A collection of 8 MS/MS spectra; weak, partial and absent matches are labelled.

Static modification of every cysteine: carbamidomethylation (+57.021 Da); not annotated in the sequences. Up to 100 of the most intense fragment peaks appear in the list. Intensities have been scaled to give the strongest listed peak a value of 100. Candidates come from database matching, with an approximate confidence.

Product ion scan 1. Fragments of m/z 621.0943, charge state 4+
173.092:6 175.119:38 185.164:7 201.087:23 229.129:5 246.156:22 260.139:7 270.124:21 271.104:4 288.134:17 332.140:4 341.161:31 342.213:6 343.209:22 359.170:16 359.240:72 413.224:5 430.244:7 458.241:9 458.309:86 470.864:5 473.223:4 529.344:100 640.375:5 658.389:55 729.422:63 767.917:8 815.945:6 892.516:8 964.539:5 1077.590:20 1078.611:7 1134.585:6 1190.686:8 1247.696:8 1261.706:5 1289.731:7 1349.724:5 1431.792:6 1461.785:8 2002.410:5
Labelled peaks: y1+ +R at 175.119; y2+ +A at 246.156; y3+ +I at 359.240; y4+ +V at 458.309; y5+ +A at 529.344; y6+ +E at 658.389; y7+ +A at 729.422; y2-NH3+ at 229.129; y3-NH3+ at 342.213; y6-H2O+ at 640.375; internal AE-CO at 173.092; internal AE at 201.087
Candidate: AAALIDGALERSGVYHKAEAVIAR, probability 0.90
Monoisotopic mass: 2480.3500 Da | Matched intensity: 64% | Backbone bonds with an ion: 7 of 23 | Residues the ladder does not order: A1-K17

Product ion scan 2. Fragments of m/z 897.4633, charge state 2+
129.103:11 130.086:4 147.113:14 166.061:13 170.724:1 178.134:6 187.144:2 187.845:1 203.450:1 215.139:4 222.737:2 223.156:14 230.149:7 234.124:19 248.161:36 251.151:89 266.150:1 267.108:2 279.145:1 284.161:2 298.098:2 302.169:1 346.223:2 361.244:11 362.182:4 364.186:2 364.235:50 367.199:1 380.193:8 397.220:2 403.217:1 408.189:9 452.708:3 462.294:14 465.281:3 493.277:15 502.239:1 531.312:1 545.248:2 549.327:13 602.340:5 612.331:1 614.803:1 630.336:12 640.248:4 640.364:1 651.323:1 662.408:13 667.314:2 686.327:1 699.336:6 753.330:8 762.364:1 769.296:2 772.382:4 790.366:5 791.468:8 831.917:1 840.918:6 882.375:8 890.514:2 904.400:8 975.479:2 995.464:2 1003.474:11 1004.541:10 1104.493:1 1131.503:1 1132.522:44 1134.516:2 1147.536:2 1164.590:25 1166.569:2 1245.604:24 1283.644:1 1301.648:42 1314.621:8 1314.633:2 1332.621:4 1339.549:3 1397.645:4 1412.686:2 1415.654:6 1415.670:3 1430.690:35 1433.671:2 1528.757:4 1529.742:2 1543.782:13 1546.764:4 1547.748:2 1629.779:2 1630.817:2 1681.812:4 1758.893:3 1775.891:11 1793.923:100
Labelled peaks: y1+ +K at 147.113; y2+ +T at 248.161; y3+ +L at 361.244; y4+ +T at 462.294; y5+ +S at 549.327; y6+ +L at 662.408; y8+ +VE at 890.514; y10+ +CN at 1164.590; y11+ +H at 1301.648; y11++ at 651.323; y12+ +E at 1430.690; y13+ +L at 1543.782; y13++ at 772.382; y14++ +H at 840.918; b2+ +LH at 251.151; b3+ +L at 364.235; b4+ +E at 493.277; b5+ +H at 630.336; b6+ +C at 790.366; b7+ +N at 904.400; b7++ at 452.708; b8+ +V at 1003.474; b8++ at 502.239; b9+ +E at 1132.522; b10+ +L at 1245.604; b11+ +S at 1332.621; b12+ +T at 1433.671; b13+ +L at 1546.764; y1-H2O+ at 129.103; y1-NH3+ at 130.086; y2-H2O+ at 230.149; y5-H2O+ at 531.312; y11-H2O+ at 1283.644; y12-H2O+ at 1412.686; y14-H2O++ at 831.917; b3-H2O+ at 346.223; b5-H2O+ at 612.331; b11-H2O+ at 1314.621; b12-H2O+ at 1415.670; b13-H2O+ at 1528.757; b13-NH3+ at 1529.742; a2+ at 223.156; a4+ at 465.281; a5+ at 602.340; a8+ at 975.479; prec+ at 1793.923; internal TL-CO at 187.144; internal TL at 215.139; internal EH at 267.108; internal LST-H2O at 284.161; internal HC at 298.098; internal LST at 302.169; internal HLE-H2O at 362.182; internal HLE at 380.193; internal STLT at 403.217
Candidate: LHLEHCNVELSTLTK, probability 0.99
Monoisotopic mass: 1792.9142 Da | Matched intensity: 81% | Backbone bonds with an ion: 14 of 14 | Residues the ladder does not order: none

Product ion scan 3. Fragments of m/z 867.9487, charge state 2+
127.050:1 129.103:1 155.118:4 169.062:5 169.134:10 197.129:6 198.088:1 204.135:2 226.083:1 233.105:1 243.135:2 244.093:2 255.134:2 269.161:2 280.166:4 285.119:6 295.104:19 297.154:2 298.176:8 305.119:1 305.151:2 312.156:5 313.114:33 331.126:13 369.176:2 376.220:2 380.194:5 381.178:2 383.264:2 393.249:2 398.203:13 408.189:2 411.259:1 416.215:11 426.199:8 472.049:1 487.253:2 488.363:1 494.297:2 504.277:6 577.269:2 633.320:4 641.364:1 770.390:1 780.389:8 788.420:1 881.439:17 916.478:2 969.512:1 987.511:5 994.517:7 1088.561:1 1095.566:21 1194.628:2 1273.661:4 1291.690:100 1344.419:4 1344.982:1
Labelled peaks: y2+ +GK at 204.135; y4+ +AT at 376.220; y5+ +Q at 504.277; y6+ +E at 633.320; y7+ +F at 780.389; y8+ +T at 881.439; y9+ +L at 994.517; y10+ +T at 1095.566; y11+ +V at 1194.628; y12+ +P at 1291.690; b3+ +EGG at 244.093; b4+ +S at 331.126; y1-H2O+ at 129.103; y5-NH3+ at 487.253; y12-H2O+ at 1273.661; b2-H2O+ at 169.062; b3-H2O+ at 226.083; b4-H2O+ at 313.114; b5-H2O+ at 426.199; internal PV-CO at 169.134; internal PV at 197.129; internal SIP-H2O at 280.166; internal SIP at 298.176; internal IPVT at 411.259
Candidate: EGGSIPVTLTFEQATGK, probability 0.99
Monoisotopic mass: 1733.8836 Da | Matched intensity: 71% | Backbone bonds with an ion: 12 of 16 | Residues the ladder does not order: E1-G3, A14-T15, G16-K17

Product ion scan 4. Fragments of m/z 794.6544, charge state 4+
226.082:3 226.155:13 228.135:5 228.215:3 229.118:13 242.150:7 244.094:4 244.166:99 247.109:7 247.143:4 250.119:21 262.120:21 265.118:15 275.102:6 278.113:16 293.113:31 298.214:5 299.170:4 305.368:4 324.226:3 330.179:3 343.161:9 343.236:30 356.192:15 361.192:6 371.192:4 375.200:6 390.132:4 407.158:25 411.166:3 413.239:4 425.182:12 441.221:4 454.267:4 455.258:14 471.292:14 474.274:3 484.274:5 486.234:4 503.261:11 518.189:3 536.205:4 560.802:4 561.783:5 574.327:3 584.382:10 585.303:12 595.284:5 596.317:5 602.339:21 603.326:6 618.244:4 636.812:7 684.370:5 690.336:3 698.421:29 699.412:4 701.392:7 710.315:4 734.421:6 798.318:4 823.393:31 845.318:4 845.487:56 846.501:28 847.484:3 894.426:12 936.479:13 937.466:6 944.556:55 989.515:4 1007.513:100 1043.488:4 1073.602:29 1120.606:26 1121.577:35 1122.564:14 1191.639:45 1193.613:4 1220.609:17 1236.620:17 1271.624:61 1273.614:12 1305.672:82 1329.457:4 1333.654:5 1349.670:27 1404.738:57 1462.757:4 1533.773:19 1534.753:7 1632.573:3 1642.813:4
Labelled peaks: y2+ +PK at 244.166; y3+ +V at 343.236; y4+ +Q at 471.292; y5+ +L at 584.382; y6+ +N at 698.421; y7+ +F at 845.487; y8+ +V at 944.556; y9+ +E at 1073.602; y13+ at 1642.813; b3+ +AIL at 298.214; b4+ +D at 413.239; b5+ +A at 484.274; b7+ +IH at 734.421; b10+ +SGE at 1007.513; b11+ +L at 1120.606; b11++ at 560.802; b12+ +A at 1191.639; b12++ at 596.317; b13+ +N at 1305.672; b14+ +V at 1404.738; b15+ +E at 1533.773; y2-H2O+ at 226.155; y4-NH3+ at 454.267; y11-NH3+ at 1333.654; b10-H2O+ at 989.515; b19-NH3++ at 1043.488; internal EN-H2O at 226.082; internal NL at 228.135; internal LD at 229.118; internal LQ at 242.150; internal EN at 244.094; internal VF at 247.143; internal NY-CO at 250.119; internal FN at 262.120; internal EY-CO at 265.118; internal EY-H2O at 275.102; internal NY at 278.113; internal EY at 293.113; internal LAN at 299.170; internal NVE at 343.161; internal NLQ at 356.192; internal GELA at 371.192; internal FNL at 375.200; internal YEN at 407.158; internal NLQV at 455.258; internal VFNL at 474.274; internal FNLQ at 503.261
Candidate: AILDAIHSGELANVEYENYEVFNLQVPK, probability 0.99
Monoisotopic mass: 3174.5873 Da | Matched intensity: 68% | Backbone bonds with an ion: 18 of 27 | Residues the ladder does not order: A1-L3, I6-H7, S8-E10, Y16-Y19, P27-K28

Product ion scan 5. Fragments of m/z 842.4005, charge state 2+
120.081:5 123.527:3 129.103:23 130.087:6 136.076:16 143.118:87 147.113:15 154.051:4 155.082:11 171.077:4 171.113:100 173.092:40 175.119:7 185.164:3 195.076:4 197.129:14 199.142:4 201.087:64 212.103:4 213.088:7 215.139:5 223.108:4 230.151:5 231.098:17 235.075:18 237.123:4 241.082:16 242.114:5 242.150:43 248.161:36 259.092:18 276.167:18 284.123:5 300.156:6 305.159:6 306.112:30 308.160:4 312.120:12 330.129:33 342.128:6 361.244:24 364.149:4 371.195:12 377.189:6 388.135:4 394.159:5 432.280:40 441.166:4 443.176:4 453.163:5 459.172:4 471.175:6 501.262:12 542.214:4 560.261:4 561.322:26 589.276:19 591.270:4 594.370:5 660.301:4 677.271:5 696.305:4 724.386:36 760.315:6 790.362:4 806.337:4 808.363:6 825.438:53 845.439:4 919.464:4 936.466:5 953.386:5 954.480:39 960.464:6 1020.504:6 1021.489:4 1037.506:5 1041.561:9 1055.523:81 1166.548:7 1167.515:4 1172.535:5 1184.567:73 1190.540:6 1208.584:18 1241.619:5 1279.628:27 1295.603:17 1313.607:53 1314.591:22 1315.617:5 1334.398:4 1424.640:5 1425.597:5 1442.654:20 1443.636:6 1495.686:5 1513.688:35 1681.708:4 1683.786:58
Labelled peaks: y1+ +K at 147.113; y2+ +T at 248.161; y3+ +L at 361.244; y4+ +A at 432.280; y5+ +E at 561.322; y6+ +Y at 724.386; y7+ +T at 825.438; y8+ +E at 954.480; y9+ +T at 1055.523; y10+ +E at 1184.567; y11+ +E at 1313.607; y12+ +E at 1442.654; y13+ +A at 1513.688; b2+ +AV at 171.113; b3+ +A at 242.150; b4+ +E at 371.195; y1-H2O+ at 129.103; y1-NH3+ at 130.087; y2-H2O+ at 230.151; y8-H2O+ at 936.466; y9-H2O+ at 1037.506; y10-H2O+ at 1166.548; y11-H2O+ at 1295.603; y12-H2O+ at 1424.640; y13-H2O+ at 1495.686; a2+ at 143.118; prec+ at 1683.786; internal AE-CO at 173.092; internal LT-H2O at 197.129; internal AE at 201.087; internal ET-H2O at 213.088; internal LT at 215.139; internal ET at 231.098; internal EE-H2O at 241.082; internal EE at 259.092; internal VAE at 300.156; internal AEE-H2O at 312.120; internal AEE at 330.129; internal YEA at 364.149; internal EEE at 388.135; internal ETY at 394.159; internal AEEE at 459.172; immonium Y at 136.076
Candidate: AVAEEETETYEALTK, probability 0.99
Monoisotopic mass: 1682.7887 Da | Matched intensity: 74% | Backbone bonds with an ion: 13 of 14 | Residues the ladder does not order: A1-V2

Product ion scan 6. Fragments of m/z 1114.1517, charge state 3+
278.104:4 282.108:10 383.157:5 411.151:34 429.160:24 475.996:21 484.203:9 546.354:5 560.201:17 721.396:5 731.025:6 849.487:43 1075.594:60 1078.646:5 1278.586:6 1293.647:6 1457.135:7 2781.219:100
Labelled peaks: y8+ at 849.487; y10+ +PE at 1075.594; y12+ +SM at 1293.647; y26+ at 2781.219; b4+ at 429.160; b5+ +M at 560.201; b3-H2O+ at 282.108; b4-H2O+ at 411.151
Candidate: DPSEMPEGAGQQQDTEMTDSMPEPPRPSAPK, probability 0.60; else none of these, probability 0.40

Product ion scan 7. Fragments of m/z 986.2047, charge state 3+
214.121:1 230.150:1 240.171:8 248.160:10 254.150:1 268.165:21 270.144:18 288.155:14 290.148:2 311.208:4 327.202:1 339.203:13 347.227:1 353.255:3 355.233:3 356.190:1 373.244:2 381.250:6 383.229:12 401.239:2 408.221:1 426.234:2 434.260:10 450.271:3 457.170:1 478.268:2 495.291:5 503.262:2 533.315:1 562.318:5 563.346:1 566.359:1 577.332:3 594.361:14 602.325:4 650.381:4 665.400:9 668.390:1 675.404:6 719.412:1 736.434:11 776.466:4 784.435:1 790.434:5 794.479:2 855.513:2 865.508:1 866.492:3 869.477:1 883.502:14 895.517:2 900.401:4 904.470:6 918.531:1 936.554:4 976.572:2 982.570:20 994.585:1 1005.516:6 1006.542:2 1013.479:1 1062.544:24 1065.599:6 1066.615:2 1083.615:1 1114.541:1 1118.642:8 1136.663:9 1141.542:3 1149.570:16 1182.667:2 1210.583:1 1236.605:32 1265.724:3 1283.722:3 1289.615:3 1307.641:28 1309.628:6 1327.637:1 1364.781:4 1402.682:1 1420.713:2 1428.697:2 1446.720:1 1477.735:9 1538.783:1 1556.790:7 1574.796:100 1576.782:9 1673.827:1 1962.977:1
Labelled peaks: y2+ +TK at 248.160; y3+ +V at 347.227; y4+ +S at 434.260; y5+ +Q at 562.318; y6+ +L at 675.404; y7+ +D at 790.434; y8+ +N at 904.470; y9+ +T at 1005.516; y9++ at 503.262; y10+ +G at 1062.544; y11+ +S at 1149.570; y12+ +S at 1236.605; y13+ +A at 1307.641; y14+ +I at 1420.713; y15+ +G at 1477.735; y16+ +P at 1574.796; y20+ at 1962.977; b3+ +TVS at 288.155; b4+ +L at 401.239; b7+ +PGL at 668.390; b9+ +IN at 895.517; b10+ +V at 994.585; b12+ +AA at 1136.663; b13+ +F at 1283.722; y2-H2O+ at 230.150; y13-H2O+ at 1289.615; y16-H2O+ at 1556.790; b3-H2O+ at 270.144; b4-H2O+ at 383.229; b7-H2O+ at 650.381; b10-H2O+ at 976.572; b12-H2O+ at 1118.642; b13-H2O+ at 1265.724; b14-H2O+ at 1364.781; a4+ at 373.244; internal VPG at 254.150; internal LPG at 268.165; internal AAF at 290.148; internal INV at 327.202; internal PGIA at 339.203; internal NVAA at 356.190; internal LPGL at 381.250; internal PGIAS at 426.234; internal PGLIN at 495.291; internal PGLINV at 594.361
Candidate: TVSLPGLINVAAFVPGIASSGTNDLQSVTK, probability 0.99
Monoisotopic mass: 2955.5917 Da | Matched intensity: 73% | Backbone bonds with an ion: 22 of 29 | Residues the ladder does not order: T1-S3, P5-L7, I8-N9, T29-K30

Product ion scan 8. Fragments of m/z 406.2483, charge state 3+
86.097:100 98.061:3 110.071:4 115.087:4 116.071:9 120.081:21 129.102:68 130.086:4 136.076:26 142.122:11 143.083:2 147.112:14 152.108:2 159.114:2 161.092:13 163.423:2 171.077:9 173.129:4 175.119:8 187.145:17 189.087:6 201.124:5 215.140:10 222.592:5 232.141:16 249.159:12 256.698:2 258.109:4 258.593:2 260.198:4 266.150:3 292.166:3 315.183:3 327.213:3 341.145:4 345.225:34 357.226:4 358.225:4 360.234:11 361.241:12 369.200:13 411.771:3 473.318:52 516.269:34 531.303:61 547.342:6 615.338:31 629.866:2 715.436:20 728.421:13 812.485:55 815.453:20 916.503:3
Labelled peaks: y1+ +K at 147.112; y2+ +L at 260.198; y3+ +T at 361.241; y5+ +SV at 547.342; y7+ +PA at 715.436; y7++ at 358.225; y8+ +P at 812.485; y1-H2O+ at 129.102; y1-NH3+ at 130.086; a2+ at 249.159; internal PPA at 266.150; immonium L/I at 86.097; immonium Y at 136.076
Candidate: LYKPPASVTLK, probability 0.99
Monoisotopic mass: 1215.7227 Da | Matched intensity: 42% | Backbone bonds with an ion: 6 of 10 | Residues the ladder does not order: L1-K3, P5-A6, S7-V8

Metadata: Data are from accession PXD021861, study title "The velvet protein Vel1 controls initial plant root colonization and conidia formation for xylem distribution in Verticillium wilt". The origin of the sample is Verticillium dahliae JR2. The enzyme used for digestion was trypsin. Spectra from Q Exactive HF. Multiply charged fragments may be listed at their singly charged m/z, since the data were charge-deconvoluted.